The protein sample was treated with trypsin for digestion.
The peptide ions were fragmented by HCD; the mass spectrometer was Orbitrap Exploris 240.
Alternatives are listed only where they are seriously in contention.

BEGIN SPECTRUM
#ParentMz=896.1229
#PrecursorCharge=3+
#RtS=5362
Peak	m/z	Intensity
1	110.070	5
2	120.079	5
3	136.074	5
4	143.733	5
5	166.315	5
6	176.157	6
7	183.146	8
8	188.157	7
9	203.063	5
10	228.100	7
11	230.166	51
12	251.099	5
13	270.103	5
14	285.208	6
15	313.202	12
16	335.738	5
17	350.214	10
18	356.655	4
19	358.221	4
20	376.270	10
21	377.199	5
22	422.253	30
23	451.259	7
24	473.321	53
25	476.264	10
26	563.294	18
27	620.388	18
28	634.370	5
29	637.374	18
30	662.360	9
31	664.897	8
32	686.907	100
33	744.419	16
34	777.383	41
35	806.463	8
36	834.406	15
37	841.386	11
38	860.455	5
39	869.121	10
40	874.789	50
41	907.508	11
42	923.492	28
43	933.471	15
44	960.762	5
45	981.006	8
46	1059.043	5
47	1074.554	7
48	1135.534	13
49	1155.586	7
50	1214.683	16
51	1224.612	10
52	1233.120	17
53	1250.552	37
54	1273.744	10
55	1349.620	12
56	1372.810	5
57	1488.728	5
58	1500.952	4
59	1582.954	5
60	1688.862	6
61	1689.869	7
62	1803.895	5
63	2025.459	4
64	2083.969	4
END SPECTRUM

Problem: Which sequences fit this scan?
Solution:
1) (tmt)-M(ox)YSVDGVSDDVPIRTWFPK(tmt), 99%

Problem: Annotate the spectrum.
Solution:
376.270  y1
473.321  y2
620.388  y3
806.463  y4
907.508  y5
1273.744  y8
637.374  y8++
1372.810  y9
686.907  y9++
744.419  y10++
923.492  y14++
981.006  y15++
1155.586  y18++
377.199  b1
841.386  b5
476.264  b2-CH4SO
563.294  b3-CH4SO
662.360  b4-CH4SO
777.383  b5-CH4SO
834.406  b6-CH4SO
933.471  b7-CH4SO
1135.534  b9-CH4SO
1250.552  b10-CH4SO
1349.620  b11-CH4SO
874.789  precursor-CH4SO+++
120.079  imm F
136.074  imm Y
230.166  intact tag

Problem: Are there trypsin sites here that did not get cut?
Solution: 1 missed: after R14.

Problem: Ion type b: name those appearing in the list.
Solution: b1 and b5.

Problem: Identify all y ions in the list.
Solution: y1, y2, y3, y4, y5, y8, y9, y10, y14, y15 and y18.